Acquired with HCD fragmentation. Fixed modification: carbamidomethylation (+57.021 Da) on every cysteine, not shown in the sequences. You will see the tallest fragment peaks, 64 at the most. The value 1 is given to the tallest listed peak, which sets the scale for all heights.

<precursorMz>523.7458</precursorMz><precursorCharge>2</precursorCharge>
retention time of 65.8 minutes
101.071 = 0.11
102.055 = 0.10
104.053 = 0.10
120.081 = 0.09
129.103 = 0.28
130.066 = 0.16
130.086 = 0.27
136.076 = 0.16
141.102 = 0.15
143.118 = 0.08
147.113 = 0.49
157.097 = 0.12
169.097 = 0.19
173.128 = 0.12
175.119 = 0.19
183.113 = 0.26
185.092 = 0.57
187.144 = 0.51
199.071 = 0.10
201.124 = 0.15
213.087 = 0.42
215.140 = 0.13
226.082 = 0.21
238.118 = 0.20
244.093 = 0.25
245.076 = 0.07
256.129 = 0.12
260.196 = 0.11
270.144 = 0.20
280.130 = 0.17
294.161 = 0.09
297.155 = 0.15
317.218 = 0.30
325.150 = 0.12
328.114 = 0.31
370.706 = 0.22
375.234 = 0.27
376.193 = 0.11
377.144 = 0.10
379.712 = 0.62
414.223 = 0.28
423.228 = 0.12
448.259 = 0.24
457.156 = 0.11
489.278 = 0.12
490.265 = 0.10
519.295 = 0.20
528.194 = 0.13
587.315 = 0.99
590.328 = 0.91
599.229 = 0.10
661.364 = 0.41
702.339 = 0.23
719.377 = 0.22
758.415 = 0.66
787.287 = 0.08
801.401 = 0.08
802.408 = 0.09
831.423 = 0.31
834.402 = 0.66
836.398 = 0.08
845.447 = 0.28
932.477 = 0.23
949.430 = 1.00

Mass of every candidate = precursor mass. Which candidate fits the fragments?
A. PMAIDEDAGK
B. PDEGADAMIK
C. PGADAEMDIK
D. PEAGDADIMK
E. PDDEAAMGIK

Choice E, PDDEAAMGIK.

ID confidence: 99%
Identified fragments:
m/z 102.06: imm E
m/z 104.05: imm M
m/z 129.10: y1-H2O
m/z 130.09: y1-NH3
m/z 147.11: y1
m/z 185.09: a2
m/z 213.09: b2
m/z 245.08: int(DE)
m/z 260.20: y2
m/z 317.22: y3
m/z 328.11: b3
m/z 448.26: y4
m/z 457.16: b4
m/z 519.30: y5
m/z 528.19: b5
m/z 590.33: y6
m/z 599.23: b6
m/z 719.38: y7
m/z 787.29: b8
m/z 834.40: y8
m/z 949.43: y9